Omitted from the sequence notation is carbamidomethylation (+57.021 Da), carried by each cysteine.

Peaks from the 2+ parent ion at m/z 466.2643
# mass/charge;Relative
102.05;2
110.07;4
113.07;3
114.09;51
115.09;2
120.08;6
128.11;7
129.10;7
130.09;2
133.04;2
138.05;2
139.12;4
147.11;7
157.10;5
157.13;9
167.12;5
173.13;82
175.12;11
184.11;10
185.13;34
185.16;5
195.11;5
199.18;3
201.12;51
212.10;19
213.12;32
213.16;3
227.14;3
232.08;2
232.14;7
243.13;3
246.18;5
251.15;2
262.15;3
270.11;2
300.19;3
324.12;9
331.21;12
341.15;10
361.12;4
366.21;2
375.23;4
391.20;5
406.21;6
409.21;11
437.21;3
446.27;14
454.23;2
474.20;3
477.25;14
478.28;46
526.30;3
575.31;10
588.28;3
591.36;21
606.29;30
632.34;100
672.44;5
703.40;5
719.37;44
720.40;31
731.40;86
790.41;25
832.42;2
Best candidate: SLVGEALSR, firm, 99%
Elemental formula: C39H70N12O14; Precursor mass error: +0.6 ppm; Matched intensity: 47%; Bonds covered: 7 of 8; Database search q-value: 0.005; Observed mass: 930.514 Da; Residues the ladder does not order: S1-L2
Peak labels:
mz,ion
102.05,immonium E
129.10,internal VG-28
157.10,internal VG
157.13,internal AL-28
173.13,a2
175.12,y1
185.13,internal AL
185.16,internal LV-28
201.12,b2
213.16,internal LV
262.15,y2
300.19,b3
366.21,y7^2+
375.23,y3
446.27,y4
575.31,y5
632.34,y6
731.40,y7

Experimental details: Sample species: Nicotiana benthamiana. Experimental condition: material: leaf nuclear fractions and isolated Cajal bodies; extract: fluorescence-activated sorted nuclei and particles, crosslink reversed; method: label-free, Orbitrap Exploris 480, top20 HCD; pooled peak list. Proteins were proteolysed with trypsin. The software merged each recognised isotope cluster into one peak at charge 1.